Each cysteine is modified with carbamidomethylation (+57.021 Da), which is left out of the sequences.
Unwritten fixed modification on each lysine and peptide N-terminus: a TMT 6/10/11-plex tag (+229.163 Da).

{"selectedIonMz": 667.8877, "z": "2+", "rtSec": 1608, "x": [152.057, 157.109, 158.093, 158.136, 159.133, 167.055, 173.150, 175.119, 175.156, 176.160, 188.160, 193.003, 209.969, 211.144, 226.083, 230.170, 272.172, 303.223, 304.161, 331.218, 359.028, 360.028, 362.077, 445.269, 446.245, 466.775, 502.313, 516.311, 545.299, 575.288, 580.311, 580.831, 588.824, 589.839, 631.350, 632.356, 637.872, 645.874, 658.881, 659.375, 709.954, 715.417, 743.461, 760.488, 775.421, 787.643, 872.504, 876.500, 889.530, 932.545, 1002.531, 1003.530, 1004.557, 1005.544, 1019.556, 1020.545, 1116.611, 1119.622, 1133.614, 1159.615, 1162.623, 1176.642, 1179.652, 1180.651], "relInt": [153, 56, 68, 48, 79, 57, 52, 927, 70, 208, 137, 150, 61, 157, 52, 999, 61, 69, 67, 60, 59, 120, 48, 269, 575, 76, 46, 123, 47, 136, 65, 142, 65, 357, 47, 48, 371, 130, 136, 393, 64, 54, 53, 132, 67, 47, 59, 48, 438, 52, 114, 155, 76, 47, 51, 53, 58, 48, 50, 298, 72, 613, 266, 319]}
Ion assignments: 157.109 y1-H2O, 158.093 y1-NH3, 175.119 y1, 230.170 whole tag, 303.223 a1, 304.161 y2, 331.218 b1, 445.269 y5++, 446.245 b2, 466.775 b4++, 516.311 b5++, 575.288 b3, 580.831 b6++, 658.881 p-H2O++, 659.375 p-NH3++, 715.417 internal EKVE, 743.461 y4-NH3, 760.488 y4, 872.504 y5-NH3, 889.530 y5, 932.545 b4, 1004.557 y6
Peptide call: TDEKVER 99%
Modifications: only the fixed ones; Molecular formula: C51[13C]8H101N13[15N]2O19; Calculated monoisotopic mass: 1333.7607 Da; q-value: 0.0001; From protein: Microsomal glutathione S-transferase 1 (Mgst1, Q91VS7); Taxon: Mus musculus; Neutral mass: 1333.761 Da; Residues whose order the peaks leave open: none

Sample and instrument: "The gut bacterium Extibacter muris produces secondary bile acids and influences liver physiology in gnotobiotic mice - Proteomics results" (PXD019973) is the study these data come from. Material from Mus musculus was analysed. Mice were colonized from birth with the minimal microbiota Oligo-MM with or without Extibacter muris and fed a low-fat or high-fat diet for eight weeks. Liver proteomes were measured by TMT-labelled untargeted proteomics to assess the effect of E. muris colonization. Experimental condition: material: liver. Proteolysis: trypsin. The instrument in this experiment was Q Exactive HF.